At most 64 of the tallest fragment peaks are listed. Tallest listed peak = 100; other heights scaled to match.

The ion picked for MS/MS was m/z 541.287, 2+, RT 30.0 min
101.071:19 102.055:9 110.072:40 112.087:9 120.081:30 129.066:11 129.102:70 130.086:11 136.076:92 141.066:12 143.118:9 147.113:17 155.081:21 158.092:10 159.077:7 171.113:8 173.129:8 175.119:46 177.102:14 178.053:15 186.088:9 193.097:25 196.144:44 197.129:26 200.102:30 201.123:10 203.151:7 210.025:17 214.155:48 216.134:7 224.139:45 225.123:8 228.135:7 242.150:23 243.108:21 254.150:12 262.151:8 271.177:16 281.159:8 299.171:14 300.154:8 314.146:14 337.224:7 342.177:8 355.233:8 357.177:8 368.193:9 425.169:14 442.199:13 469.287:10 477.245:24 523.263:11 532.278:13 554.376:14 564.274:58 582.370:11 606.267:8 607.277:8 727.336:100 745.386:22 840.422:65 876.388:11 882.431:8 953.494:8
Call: QLIYSTNSR
Certainty: 99%
PTMs: none
Formula: C46H76N14O16
Monoisotopic mass: 1080.5564 Da
Matched intensity: 45%
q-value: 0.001
Observed mass: 1080.559 Da
Residues whose order the peaks leave open: Q1-L2, T6-N7
Marked peaks: {"y6": 727.336, "imm. Y": 136.076, "y7": 840.422, "y5": 564.274, "a2": 214.155, "y1": 175.119, "b2-H2O": 224.139, "y4": 477.245, "b2": 242.150, "a1": 101.071, "parent-H2O 2+": 532.278, "y1-NH3": 158.092, "imm. R-NH3": 112.087, "b2-NH3": 225.123, "y2": 262.151, "b3": 355.233, "b3-H2O": 337.224}

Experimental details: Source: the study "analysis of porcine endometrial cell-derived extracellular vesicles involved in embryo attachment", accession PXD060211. The sample is from Sus scrofa domesticus. Sample conditions: strain: primary endometrial cells; material: extracellular vesicles from cell culture medium; medium: DMEM without fetal bovine serum. The protein sample was treated with trypsin for digestion. Spectra were acquired on Q Exactive.